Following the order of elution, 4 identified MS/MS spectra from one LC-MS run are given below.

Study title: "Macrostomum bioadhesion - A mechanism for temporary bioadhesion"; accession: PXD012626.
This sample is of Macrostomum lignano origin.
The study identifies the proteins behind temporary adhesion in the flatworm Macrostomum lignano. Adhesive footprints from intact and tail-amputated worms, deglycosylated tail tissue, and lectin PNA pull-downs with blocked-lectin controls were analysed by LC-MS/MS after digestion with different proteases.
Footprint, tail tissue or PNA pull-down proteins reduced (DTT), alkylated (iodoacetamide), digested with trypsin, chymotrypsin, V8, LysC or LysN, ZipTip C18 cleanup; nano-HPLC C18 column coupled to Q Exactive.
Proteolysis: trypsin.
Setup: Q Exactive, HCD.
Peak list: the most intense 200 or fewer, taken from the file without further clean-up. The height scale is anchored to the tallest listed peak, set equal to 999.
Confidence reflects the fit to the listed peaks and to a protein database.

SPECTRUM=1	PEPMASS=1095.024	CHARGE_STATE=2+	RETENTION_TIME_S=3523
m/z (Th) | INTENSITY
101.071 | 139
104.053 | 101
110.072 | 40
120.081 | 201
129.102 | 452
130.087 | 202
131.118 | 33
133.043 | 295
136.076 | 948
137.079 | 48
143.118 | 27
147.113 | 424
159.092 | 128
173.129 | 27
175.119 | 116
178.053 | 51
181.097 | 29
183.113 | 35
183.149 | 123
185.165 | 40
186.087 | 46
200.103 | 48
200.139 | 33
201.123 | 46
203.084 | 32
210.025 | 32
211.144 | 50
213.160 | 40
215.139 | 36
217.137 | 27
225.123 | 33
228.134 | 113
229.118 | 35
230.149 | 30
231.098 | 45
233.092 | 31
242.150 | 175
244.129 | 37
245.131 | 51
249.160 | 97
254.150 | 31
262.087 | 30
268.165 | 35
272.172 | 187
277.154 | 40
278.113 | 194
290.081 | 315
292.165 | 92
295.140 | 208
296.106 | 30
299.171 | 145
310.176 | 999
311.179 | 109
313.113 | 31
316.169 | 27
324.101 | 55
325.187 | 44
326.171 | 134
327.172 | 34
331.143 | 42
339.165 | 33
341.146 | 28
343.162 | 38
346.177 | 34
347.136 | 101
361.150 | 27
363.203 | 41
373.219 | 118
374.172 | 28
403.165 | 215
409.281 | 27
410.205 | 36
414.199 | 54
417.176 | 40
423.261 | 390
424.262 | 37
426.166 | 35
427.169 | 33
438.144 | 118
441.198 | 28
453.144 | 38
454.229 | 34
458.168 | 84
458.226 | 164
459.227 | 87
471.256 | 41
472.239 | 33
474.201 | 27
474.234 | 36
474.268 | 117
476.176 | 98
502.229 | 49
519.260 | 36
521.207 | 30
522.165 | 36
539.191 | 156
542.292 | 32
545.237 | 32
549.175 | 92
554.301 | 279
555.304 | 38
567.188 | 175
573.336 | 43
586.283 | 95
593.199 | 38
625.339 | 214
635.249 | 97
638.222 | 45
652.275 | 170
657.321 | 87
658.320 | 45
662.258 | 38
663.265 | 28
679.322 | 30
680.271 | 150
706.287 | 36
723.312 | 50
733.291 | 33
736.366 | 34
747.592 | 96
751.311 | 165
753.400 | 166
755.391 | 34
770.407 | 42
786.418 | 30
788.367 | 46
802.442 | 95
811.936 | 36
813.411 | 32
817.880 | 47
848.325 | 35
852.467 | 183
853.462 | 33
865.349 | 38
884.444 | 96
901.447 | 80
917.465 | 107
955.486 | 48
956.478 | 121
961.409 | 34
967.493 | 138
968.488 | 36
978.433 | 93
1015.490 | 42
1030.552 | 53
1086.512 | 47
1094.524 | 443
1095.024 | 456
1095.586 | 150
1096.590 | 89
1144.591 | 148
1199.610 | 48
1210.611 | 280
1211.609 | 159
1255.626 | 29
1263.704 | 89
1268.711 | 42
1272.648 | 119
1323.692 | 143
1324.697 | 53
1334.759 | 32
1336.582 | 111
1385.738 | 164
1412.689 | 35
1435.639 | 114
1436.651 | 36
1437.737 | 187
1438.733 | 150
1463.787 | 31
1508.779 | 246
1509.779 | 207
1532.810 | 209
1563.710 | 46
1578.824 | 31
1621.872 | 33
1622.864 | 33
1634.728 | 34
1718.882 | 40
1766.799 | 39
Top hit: GGYC[+57.0215]ELANIDKDVQAMLYK as its M+1 isotope (99%)
Formula: C95H150N24O31S2
Peak identities: y1 (147.113), y2 (310.176), y3 (423.261), y4 (554.301), y5 (625.339), y6 (753.400), y7 (852.467), y8 (967.493), y10 (1210.611), y11 (1323.692), y12 (1437.737), y13 (1508.779), y14 (1621.872), b3 (278.113), b4 (438.144), b5 (567.188), b6 (680.271), b7 (751.311), b8 (865.349), b9 (978.433), b12 (1336.582), b13 (1435.639), b14 (1563.710), b15(2+) (817.880), y1-H2O (129.102), y1-NH3 (130.087), y2-H2O (292.165), y6-NH3 (736.366), b5-H2O (549.175), b6-H2O (662.258), b7-H2O (733.291), b8-NH3 (848.325), b9-NH3 (961.409), a5 (539.191), a6 (652.275), a7 (723.312), parent(2+) (1094.524), internal AN (186.087), internal QA (200.103), internal NI-CO (200.139), internal ID-CO (201.123), internal AM (203.084), internal ML-CO (217.137), internal NI (228.134), internal ID (229.118), internal DK (244.129), internal ML (245.131), internal LY-CO (249.160), internal C[+57.0215]E-CO (262.087), internal LY (277.154), internal C[+57.0215]E (290.081), internal YC[+57.0215]-CO (296.106), internal LAN (299.171), internal AML (316.169), internal YC[+57.0215] (324.101), internal QAM (331.143), internal NID (343.162), internal C[+57.0215]EL (403.165), internal ANID (414.199), internal YC[+57.0215]E (453.144), internal DKDV (458.226), internal NIDK (471.256), internal IDKD (472.239), internal C[+57.0215]ELA (474.201), imm(Q) (101.071), imm(M) (104.053), imm(C(cam)) (133.043), imm(Y) (136.076), imm(Y) M+1 (137.079), y2 M+1 (311.179), y3 M+1 (424.262), internal DKDV M+1 (459.227), y4 M+1 (555.304), b6-H2O M+1 (663.265), y8 M+1 (968.488), parent(2+) M+1 (1095.024), y10 M+1 (1211.609), y11 M+1 (1324.697), b13 M+1 (1436.651), y12 M+1 (1438.733), y13 M+1 (1509.779), y14 M+1 (1622.864)

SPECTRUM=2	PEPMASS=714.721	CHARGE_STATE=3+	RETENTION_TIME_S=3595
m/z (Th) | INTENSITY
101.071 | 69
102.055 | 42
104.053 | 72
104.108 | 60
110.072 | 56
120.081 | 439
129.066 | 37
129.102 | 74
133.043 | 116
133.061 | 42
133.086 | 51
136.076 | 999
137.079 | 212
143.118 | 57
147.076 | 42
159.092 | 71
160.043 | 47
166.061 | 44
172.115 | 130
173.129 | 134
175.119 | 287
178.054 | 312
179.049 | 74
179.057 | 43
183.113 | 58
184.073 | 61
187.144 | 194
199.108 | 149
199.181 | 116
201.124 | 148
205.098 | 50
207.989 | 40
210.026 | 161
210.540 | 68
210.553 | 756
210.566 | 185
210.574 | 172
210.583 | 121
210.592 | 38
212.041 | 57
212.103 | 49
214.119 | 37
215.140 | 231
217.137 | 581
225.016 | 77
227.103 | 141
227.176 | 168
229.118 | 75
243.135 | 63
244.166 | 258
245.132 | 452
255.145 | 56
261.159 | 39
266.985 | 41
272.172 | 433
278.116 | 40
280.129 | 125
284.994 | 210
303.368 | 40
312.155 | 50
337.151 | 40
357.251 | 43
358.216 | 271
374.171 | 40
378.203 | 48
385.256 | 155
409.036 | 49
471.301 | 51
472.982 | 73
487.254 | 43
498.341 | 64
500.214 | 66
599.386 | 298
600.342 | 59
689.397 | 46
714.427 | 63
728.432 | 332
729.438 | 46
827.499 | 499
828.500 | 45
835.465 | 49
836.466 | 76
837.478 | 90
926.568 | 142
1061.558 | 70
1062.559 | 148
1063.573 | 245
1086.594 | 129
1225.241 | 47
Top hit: MILLEVNNQC[+57.0215]VVETLIPR as its M+1 isotope (90%)
Formula: C93H161N25O28S2
Peak identities: y1 (175.119), y2 (272.172), y3 (385.256), y4 (498.341), y5 (599.386), y6 (728.432), y7 (827.499), y8 (926.568), y9 (1086.594), b2 (245.132), b3 (358.216), b4 (471.301), b5 (600.342), y2-NH3 (255.145), a2 (217.137), imm(Q) (101.071), imm(E) (102.055), imm(M) (104.053), imm(C(cam)) (133.043), y6 M+1 (729.438), y7 M+1 (828.500)

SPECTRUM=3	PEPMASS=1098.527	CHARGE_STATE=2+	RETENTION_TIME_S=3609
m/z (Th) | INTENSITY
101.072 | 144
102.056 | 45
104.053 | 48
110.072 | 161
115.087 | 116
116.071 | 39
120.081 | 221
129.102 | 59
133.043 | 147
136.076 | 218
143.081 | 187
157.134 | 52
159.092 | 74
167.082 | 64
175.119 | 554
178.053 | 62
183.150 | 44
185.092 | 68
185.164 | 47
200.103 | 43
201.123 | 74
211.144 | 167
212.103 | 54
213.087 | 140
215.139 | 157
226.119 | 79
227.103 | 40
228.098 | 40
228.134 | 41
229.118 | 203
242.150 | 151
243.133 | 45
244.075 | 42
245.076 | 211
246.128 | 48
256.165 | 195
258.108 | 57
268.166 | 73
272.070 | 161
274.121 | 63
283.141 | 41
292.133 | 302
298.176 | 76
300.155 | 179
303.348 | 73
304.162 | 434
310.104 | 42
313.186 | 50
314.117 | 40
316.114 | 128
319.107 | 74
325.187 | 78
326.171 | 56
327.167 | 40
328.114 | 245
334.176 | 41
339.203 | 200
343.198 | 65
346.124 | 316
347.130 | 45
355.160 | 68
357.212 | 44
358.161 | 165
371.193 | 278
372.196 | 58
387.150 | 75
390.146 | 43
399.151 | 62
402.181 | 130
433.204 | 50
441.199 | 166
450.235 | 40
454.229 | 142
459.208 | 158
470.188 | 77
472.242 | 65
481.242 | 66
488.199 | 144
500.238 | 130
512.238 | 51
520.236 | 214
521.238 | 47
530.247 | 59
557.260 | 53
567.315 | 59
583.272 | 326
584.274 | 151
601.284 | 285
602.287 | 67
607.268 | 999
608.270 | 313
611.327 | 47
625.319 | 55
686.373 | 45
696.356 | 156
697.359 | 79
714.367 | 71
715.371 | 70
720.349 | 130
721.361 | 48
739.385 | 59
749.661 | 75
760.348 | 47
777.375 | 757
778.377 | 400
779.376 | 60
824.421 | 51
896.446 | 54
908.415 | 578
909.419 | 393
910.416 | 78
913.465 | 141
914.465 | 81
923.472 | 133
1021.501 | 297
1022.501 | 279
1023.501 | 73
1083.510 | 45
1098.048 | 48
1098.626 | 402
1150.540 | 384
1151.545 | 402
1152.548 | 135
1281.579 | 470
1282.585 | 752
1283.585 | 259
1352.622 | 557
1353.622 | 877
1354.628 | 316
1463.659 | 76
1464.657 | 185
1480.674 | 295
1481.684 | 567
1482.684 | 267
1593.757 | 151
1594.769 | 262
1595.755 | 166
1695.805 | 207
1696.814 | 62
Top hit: AALDETLQAMEIMGISSEER as its M+2 isotope (99%)
Formula: C90H152N24O35S2
Peak identities: y1 (175.119), y2 (304.162), y3 (433.204), y4 (520.236), y5 (607.268), y6 (720.349), y7 (777.375), y8 (908.415), y9 (1021.501), y10 (1150.540), y11 (1281.579), y12 (1352.622), y13 (1480.674), y14 (1593.757), b2 (143.081), b3 (256.165), b4 (371.193), b5 (500.238), b6 (601.284), b7 (714.367), b9 (913.465), y7-NH3 (760.348), y13-NH3 (1463.659), b6-H2O (583.272), b7-H2O (696.356), b8-H2O (824.421), b9-NH3 (896.446), a2 (115.087), a4 (343.198), a5 (472.242), a7 (686.373), internal QA (200.103), internal IS (201.123), internal TL (215.139), internal LD (229.118), internal LQ (242.150), internal EI (243.133), internal DE (245.076), internal ALD (300.155), internal LQA (313.186), internal DET-H2O (328.114), internal DET (346.124), internal LDE (358.161), internal LDET (459.208), imm(Q) (101.072), imm(E) (102.056), imm(M) (104.053), internal DET M+1 (347.130), b4 M+1 (372.196), y4 M+1 (521.238), b6-H2O M+1 (584.274), b6 M+1 (602.287), y5 M+1 (608.270), b7-H2O M+1 (697.359), b7 M+1 (715.371), y7 M+1 (778.377), y7 M+2 (779.376), y8 M+1 (909.419), y8 M+2 (910.416), b9 M+1 (914.465), y9 M+1 (1022.501), y9 M+2 (1023.501), y10 M+1 (1151.545), y10 M+2 (1152.548), y11 M+1 (1282.585), y11 M+2 (1283.585), y12 M+1 (1353.622), y12 M+2 (1354.628), y13-NH3 M+1 (1464.657), y13 M+1 (1481.684), y13 M+2 (1482.684), y14 M+1 (1594.769)

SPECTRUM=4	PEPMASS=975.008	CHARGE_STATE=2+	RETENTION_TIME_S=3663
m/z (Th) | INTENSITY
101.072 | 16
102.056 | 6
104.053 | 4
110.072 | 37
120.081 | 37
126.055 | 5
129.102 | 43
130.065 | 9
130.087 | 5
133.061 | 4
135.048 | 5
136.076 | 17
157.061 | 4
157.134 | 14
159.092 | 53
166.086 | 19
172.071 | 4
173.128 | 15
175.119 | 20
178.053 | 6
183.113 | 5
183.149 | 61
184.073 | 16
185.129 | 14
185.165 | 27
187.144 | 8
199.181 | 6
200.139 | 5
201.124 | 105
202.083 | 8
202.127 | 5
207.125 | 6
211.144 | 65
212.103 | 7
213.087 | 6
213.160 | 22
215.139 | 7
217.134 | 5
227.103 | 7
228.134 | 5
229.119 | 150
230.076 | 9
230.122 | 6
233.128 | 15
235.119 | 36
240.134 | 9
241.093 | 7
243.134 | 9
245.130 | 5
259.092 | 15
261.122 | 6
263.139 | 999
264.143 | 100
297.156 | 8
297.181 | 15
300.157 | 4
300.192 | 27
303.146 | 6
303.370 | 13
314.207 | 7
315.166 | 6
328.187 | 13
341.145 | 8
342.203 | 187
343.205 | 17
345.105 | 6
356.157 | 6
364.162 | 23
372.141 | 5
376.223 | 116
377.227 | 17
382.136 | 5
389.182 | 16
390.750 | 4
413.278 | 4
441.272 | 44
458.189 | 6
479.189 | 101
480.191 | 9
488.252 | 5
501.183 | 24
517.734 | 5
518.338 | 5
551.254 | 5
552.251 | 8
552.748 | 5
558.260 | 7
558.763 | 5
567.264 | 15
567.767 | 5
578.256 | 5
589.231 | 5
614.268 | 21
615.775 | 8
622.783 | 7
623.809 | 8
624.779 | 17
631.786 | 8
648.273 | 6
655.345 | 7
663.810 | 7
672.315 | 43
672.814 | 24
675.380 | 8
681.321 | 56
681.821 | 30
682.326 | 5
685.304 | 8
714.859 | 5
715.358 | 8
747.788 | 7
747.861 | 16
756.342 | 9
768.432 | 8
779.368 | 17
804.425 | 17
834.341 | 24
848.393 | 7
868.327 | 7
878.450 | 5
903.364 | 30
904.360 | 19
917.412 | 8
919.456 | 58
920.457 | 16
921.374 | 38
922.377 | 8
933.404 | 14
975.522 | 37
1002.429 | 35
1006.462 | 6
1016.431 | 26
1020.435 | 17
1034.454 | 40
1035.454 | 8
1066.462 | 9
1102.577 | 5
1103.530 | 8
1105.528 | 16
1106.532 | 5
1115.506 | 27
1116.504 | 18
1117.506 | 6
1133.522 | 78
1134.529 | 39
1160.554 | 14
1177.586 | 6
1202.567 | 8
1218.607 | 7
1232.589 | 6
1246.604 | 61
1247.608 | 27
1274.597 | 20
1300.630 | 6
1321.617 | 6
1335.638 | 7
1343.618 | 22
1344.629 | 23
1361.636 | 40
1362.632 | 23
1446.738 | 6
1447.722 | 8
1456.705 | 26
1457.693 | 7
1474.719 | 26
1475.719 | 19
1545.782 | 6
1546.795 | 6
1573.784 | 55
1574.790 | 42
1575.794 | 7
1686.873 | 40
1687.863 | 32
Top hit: DLIVPHEDPSGNSLVLPF (99%)
Formula: C89H137N21O28
Peak identities: y1 (166.086), y2 (263.139), y3 (376.223), b2 (229.119), b3 (342.203), b4 (441.272), b6 (675.380), b7 (804.425), b8 (919.456), b10 (1103.530), b11 (1160.554), b12 (1274.597), b13 (1361.636), b13(2+) (681.321), b14 (1474.719), b15 (1573.784), b16 (1686.873), y2-H2O (245.130), b13-H2O (1343.618), b13-H2O(2+) (672.315), b14-H2O (1456.705), a2 (201.124), a3 (314.207), a4 (413.278), a12 (1246.604), a15 (1545.782), internal GN (172.071), internal LP-CO (183.149), internal NS-H2O (184.073), internal IV-CO (185.165), internal NS (202.083), internal PH-CO (207.125), internal LP (211.144), internal DP (213.087), internal IV (213.160), internal PH (235.119), internal NSL-H2O (297.156), internal SLV (300.192), internal NSL (315.166), internal PSGN (356.157), internal PHE (364.162), internal HED (382.136), internal PHED (479.189), imm(E) (102.056), imm(H) (110.072), imm(F) (120.081), a2 M+1 (202.127), b2 M+1 (230.122), y2 M+1 (264.143), b3 M+1 (343.205), y3 M+1 (377.227), internal PHED M+1 (480.191), b13-H2O(2+) M+1 (672.814), b13(2+) M+1 (681.821), b13(2+) M+2 (682.326), b8 M+1 (920.457), a12 M+1 (1247.608), b13-H2O M+1 (1344.629), b13 M+1 (1362.632), b14 M+1 (1475.719), a15 M+1 (1546.795), b15 M+1 (1574.790), b15 M+2 (1575.794), b16 M+1 (1687.863)